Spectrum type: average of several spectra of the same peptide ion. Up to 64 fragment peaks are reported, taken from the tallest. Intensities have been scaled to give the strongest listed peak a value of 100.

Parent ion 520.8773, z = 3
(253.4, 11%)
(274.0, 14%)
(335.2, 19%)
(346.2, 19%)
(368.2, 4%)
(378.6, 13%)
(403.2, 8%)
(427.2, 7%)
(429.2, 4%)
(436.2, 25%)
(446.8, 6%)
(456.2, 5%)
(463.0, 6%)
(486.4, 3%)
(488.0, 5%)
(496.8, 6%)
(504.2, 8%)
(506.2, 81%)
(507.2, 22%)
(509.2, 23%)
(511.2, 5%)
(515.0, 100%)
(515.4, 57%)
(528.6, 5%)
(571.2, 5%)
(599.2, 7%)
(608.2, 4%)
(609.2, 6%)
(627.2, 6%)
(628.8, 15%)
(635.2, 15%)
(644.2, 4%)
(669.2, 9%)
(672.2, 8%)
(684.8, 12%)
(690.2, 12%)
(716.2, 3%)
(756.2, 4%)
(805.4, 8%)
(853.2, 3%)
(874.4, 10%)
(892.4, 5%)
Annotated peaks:
| m/z | ion |
|---|---|
| 346.2 | y3 +NGR |
| 506.2 | y4 +C(+57.02) |
| 669.2 | y5 +Y |
| 335.2 | y5^2 |
| 756.2 | y6 +S |
| 378.6 | y6^2 |
| 436.2 | y7^2 +D |
| 644.2 | y10^2 +ETW |
| 274.0 | b2 +SW |
| 504.2 | b4 +ET |
| 690.2 | b5 +W |
| 805.4 | b6 +D |
| 892.4 | b7 +S |
| 446.8 | b7^2 |
| 608.2 | b9^2 +YC(+57.02) |
| 635.2 | y10-18^2 |
| 672.2 | b5-18 |
| 874.4 | b7-18 |
| 684.8 | b11-18^2 |
| 403.2 | b3 or b6^2 |
| 515.0 | precursor-18^3 |
| 507.2 | y4 isotope |
Ranked matches:
- SWETWDSYC(+57.02)NGR (prob. 99%)
Mods: carbamidomethylation on C9
Explained intensity: 69%
Bonds covered: 7 of 11
Order not shown by the fragments: S1-W2, E3-T4, N10-R12

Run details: The material is from Danio rerio. MS2 fragmentation method: CID. Fragment tolerance: 0.5 m/z.